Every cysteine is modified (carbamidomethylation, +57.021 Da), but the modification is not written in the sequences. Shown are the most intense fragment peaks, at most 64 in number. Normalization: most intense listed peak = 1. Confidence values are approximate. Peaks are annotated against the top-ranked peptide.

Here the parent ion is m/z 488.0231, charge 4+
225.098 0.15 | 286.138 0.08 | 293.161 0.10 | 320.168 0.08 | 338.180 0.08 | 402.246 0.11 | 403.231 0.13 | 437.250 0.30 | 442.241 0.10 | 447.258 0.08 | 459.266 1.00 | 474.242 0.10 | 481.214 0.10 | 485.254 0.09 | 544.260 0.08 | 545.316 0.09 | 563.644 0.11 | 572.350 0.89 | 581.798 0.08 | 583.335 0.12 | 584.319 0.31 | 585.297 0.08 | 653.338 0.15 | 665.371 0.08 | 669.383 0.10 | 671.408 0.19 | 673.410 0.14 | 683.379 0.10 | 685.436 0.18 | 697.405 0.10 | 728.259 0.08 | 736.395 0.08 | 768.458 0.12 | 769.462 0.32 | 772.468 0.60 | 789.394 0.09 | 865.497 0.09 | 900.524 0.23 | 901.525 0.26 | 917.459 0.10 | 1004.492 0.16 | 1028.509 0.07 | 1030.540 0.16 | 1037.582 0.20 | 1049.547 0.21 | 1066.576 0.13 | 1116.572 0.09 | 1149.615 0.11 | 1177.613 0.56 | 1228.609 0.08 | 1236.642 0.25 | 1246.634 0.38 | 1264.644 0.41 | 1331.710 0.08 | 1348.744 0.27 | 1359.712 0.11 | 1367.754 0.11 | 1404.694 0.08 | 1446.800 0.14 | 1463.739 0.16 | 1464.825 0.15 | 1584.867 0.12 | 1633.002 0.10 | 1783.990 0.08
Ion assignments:
internal-SH 225.098
internal-LSH 338.180
y3 402.246
internal-LSHV 437.250
y4-NH3 442.241
y4 459.266
internal-SQHQ 481.214
b4 485.254
y15³⁺ 563.644
y5 572.350
b5 584.319
y12²⁺ 683.379
y6 685.436
b6 697.405
y7 772.468
y8 900.524
y8 iso1 901.525
y9 1037.582
b9 1049.547
a10 1149.615
b10 1177.613
a11 1236.642
b11-H2O 1246.634
b11 1264.644
y12-NH3 1348.744
b12-H2O 1359.712
y13-H2O 1446.800
y13 1464.825
y14-NH3 1584.867
y16-H2O 1783.990
Match: FLSHVISQHQSLLGNIR
Certainty: near certain
Molecular formula: C87H141N27O24; Calculated mass: 1948.0643 Da; Share of listed intensity explained: 67%; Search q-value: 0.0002; From protein: ATP synthase F(1) complex subunit alpha, mitochondrial (Atp5f1a, Q03265); Organism: Mus musculus; Observed mass: 1948.063 Da; Order taken from the database: F1-L2, S3-H4, S7-Q8, N15-R17

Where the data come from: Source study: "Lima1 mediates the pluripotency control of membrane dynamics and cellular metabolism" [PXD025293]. Sample origin: Mus musculus. Experimental condition: treatment: proximity-dependent biotinylation of Lima1 interactors; extract: anti-biotin antibody enrichment of biotinylated peptides. The enzyme used for digestion was trypsin. Measurements were performed with timsTOF Pro as the instrument. Peaks come from MaxQuant's processed lists, in which most multiply charged fragments are given as 1+.